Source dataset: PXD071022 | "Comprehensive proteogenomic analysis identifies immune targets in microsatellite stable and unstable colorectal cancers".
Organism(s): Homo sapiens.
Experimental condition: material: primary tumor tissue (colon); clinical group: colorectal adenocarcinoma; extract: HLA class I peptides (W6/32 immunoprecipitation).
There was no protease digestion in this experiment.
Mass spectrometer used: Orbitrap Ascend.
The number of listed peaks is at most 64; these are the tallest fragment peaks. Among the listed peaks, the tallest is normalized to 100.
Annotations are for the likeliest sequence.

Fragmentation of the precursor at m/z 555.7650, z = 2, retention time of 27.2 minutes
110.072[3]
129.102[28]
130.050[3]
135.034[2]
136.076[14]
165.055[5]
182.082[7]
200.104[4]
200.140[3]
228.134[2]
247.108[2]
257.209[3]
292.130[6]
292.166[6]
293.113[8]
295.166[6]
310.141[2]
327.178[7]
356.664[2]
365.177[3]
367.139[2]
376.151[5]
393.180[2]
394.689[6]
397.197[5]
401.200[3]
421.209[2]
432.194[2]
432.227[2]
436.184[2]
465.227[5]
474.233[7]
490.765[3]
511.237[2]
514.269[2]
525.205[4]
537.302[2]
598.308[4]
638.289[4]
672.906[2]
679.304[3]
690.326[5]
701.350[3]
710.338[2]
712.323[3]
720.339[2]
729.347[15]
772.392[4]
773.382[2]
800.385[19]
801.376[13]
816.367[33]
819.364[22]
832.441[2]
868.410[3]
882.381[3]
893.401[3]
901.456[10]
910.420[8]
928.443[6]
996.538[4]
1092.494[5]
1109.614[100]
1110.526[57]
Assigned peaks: {"182.082": "y1", "295.166": "y2", "432.227": "y3", "690.326": "y6", "819.364": "y7", "474.233": "y8^2", "292.166": "b2", "421.209": "b3", "679.304": "b6", "816.367": "b7", "465.227": "b8^2", "1110.526": "prec", "110.072": "H immonium", "136.076": "Y immonium"}
Assignment: YKENSGHIY
Estimated confidence: 99%
Competing matches: n/a
PTMs: none | Monoisotopic mass: 1109.5142 Da | Precursor mass error: +1.1 ppm | Share of listed intensity explained: 34% | Bonds covered: 6 of 8 | Measured neutral mass: 1109.515 Da | Order not fixed by the main ion series: N4-G6